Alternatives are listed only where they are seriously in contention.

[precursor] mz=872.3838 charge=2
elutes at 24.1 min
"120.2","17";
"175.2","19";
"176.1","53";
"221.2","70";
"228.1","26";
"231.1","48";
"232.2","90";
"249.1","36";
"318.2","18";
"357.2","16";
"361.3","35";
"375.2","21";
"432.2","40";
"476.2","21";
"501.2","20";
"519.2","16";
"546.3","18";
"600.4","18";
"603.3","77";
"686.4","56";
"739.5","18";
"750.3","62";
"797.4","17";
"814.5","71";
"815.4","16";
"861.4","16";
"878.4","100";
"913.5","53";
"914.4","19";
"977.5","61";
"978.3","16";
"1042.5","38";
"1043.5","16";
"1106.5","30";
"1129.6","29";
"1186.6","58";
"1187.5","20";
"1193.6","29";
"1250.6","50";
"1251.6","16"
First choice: FTSGTGSEVQM[Oxidation]GNAEGR, probability 0.99
PTMs: oxidation on M11; Elemental formula: C69H110N22O29S; Monoisotopic mass: 1742.7530 Da; Error: +0.0 ppm; Matched intensity: 61%; Bond coverage: 13 of 16; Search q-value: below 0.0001; Protein match: Diol/glycerol dehydratase large subunit domain-containing protein (MSMEI_1510, I7FGK5); Position in protein: 270-286; Observed mass: 1742.753 Da; Stretches of unproven order: F1-T2, S3-T5
Peak annotations: y8 878.4, y2 232.2, y6 603.3, a2 221.2, y7 750.3, y9 977.5, y12 1250.6, b2-H2O 231.1, y4 432.2, b2 249.1, y3 361.3, y10 1106.5, y11 1193.6, b4-H2O 375.2, b5-H2O 476.2, y1 175.2, b3-H2O 318.2, y15-H2O(2+) 739.5, y5 546.3, y8-NH3 861.4, y12 iso1 1251.6, y9 iso1 978.3

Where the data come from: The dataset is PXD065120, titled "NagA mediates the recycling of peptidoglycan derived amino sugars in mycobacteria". Sample species: Mycolicibacterium smegmatis. Recorded for this sample: material: whole cells; medium: Middlebrook 7H9; time: mid-exponential phase (OD600 0.8); genotype: wild type. Digested with trypsin. The mass spectrometer used for acquisition was Orbitrap Fusion. The fragment scans are low resolution (about ±0.5 m/z).